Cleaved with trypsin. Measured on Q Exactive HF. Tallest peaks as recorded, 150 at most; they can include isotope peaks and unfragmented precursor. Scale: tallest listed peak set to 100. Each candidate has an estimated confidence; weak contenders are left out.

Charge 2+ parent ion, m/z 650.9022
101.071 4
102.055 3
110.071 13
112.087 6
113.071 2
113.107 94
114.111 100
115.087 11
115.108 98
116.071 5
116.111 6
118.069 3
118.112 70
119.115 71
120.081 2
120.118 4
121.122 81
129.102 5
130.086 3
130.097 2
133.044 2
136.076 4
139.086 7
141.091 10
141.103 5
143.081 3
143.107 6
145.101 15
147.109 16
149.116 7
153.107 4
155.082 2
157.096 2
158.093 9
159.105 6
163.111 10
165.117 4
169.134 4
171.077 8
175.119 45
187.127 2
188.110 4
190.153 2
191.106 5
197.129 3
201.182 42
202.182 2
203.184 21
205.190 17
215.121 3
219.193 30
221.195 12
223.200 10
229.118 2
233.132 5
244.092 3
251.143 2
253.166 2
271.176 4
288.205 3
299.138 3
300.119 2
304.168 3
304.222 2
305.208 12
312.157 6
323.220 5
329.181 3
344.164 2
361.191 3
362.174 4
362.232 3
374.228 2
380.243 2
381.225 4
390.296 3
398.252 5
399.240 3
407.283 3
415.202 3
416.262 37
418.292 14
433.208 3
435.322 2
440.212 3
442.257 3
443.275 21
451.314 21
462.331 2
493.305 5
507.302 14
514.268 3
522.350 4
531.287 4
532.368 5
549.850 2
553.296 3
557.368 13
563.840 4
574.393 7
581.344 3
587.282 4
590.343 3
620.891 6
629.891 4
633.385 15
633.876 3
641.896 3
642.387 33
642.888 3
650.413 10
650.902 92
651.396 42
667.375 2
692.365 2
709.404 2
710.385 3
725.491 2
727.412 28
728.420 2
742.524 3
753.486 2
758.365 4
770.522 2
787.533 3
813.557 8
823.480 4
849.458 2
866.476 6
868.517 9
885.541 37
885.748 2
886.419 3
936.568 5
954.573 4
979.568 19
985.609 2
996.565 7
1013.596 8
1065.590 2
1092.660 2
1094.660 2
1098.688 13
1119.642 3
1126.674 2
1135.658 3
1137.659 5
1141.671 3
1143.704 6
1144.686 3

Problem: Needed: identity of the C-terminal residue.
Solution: Arginine (R).

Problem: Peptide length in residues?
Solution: Peptide length = 8 residues.

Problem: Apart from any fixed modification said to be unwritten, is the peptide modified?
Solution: Yes, namely an iTRAQ 8-plex tag on the N-terminus.

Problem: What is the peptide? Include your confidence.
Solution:
  (itraq8)-LRPVDQLR, 0.98

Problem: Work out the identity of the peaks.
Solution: reporter = 114.11; reporter = 115.11; reporter = 113.11; precursor 2+ = 650.90; reporter = 121.12; reporter = 119.12; reporter = 118.11; y1 = 175.12; y3 = 416.26; b5 = 885.54; precursor-NH3 2+ = 642.39; y6 = 727.41; b5 2+ = 443.28; b6 2+ = 507.30; b1 = 418.29; a7 = 1098.69; b2-NH3 = 557.37; tag ion = 305.21; b5-NH3 = 868.52; y1-NH3 = 158.09; b6 = 1013.60; b2 = 574.39; b6-NH3 = 996.57; y7-NH3 = 866.48; internal-PVD = 312.16; reporter = 116.11; immonium R-NH3 = 112.09; y3-H2O = 398.25; y2-NH3 = 271.18; y4 = 531.29; immonium Q = 101.07; b7 2+ = 563.84; reporter = 120.12; y3-NH3 = 399.24; y2 = 288.21; precursor-NH3 2+ isotope = 642.89; a4 = 742.52; y4-NH3 = 514.27; internal-PVDQ = 440.21; y7 2+ = 442.26; y6-NH3 = 710.39; precursor-H2O 2+ = 641.90; internal-PVDQL = 553.30; a1 = 390.30; y6 isotope = 728.42; b4-NH3 = 753.49; b7 = 1126.67; a6 = 985.61; b4 = 770.52; y6-H2O = 709.40

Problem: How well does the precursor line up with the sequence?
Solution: m/z (calc) = 650.9038; error = -2.4 ppm.